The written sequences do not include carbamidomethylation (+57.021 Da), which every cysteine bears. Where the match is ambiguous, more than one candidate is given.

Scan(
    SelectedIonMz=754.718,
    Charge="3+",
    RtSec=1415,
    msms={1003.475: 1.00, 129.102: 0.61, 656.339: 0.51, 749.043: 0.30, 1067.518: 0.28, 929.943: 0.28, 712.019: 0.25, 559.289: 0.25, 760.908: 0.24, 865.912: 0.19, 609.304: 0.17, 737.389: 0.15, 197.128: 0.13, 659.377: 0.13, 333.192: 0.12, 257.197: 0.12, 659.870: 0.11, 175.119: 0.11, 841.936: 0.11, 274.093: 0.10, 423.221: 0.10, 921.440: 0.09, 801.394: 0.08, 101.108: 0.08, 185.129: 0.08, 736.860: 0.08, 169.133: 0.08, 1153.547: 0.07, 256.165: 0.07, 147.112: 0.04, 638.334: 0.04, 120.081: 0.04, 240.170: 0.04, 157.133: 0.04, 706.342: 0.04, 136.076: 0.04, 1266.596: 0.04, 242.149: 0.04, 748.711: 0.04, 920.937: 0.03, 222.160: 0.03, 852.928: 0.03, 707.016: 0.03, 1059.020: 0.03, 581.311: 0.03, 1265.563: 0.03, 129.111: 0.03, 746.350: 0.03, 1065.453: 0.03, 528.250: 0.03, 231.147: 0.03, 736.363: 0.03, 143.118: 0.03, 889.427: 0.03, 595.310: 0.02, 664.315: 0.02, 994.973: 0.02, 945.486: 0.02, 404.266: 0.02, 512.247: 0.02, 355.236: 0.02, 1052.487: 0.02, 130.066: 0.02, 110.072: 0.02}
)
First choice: KKFQEEQNREWSLQQQR
Estimated probability: 99%
PTMs: none; Chemical formula: C97H152N32O31; Calculated monoisotopic mass: 2261.1301 Da; Matched intensity: 58%; Backbone bonds with an ion: 9 of 16; Protein: RIB43A-like with coiled-coils protein 2 (RIBC2, Q9H4K1); Order not shown by the fragments: Q7-E10, W11-L13
Ions assigned: 101.108 is a1, 120.081 is Imm-F, 129.102 is b2++, 175.119 is y1, 240.170 is b2-NH3, 242.149 is int(LQ), 257.197 is b2, 404.266 is b3, 528.250 is int(EQNR), 559.289 is y4, 712.019 is y16+++, 736.860 is y11++, 748.711 is precursor-H2O+++, 749.043 is precursor-NH3+++, 801.394 is y12++, 865.912 is y13++, 920.937 is y14-H2O++, 921.440 is y14-NH3++, 929.943 is y14++, 945.486 is y7, 994.973 is y15-NH3++, 1003.475 is y15++, 1059.020 is y16-NH3++, 1067.518 is y16++

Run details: The origin of the sample is Homo sapiens. The sample: material: ejaculated spermatozoa. Protease used: trypsin. Precursors were fragmented using HCD.